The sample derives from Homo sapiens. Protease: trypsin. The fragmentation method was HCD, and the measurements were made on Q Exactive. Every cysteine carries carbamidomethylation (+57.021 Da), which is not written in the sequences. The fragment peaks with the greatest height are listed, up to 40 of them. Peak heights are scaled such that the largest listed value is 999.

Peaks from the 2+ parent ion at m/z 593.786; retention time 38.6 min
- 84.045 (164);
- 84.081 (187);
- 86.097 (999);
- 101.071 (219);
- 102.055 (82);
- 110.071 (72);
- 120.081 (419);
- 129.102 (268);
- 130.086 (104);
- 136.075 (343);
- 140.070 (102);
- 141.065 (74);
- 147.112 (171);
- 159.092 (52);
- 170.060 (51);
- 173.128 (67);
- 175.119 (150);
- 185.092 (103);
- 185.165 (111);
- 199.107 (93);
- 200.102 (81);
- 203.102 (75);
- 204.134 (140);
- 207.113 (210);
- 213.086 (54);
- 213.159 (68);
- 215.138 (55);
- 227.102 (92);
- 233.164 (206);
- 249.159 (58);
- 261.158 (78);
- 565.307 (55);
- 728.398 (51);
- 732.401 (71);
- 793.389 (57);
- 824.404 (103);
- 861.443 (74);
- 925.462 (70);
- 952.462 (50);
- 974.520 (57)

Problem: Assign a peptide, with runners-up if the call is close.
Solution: {"SFQMQYNLR": "99%"}

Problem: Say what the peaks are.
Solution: 175.119 [y1], 565.307 [y4], 824.404 [y6], 952.462 [y7], 207.113 [a2], 84.045 [Imm-Q-NH3], 86.097 [Imm-L/I], 101.071 [Imm-Q], 120.081 [Imm-F], 136.075 [Imm-Y]

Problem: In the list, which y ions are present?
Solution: y1, y4, y6 and y7.

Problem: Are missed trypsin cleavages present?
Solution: Zero missed sites.

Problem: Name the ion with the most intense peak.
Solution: The signal at m/z 86.097 corresponds to Imm-L/I, namely the immonium ion of leucine or isoleucine.

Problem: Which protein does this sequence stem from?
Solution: Aspartate--tRNA ligase, mitochondrial (DARS2, Q6PI48), residues 180 to 188.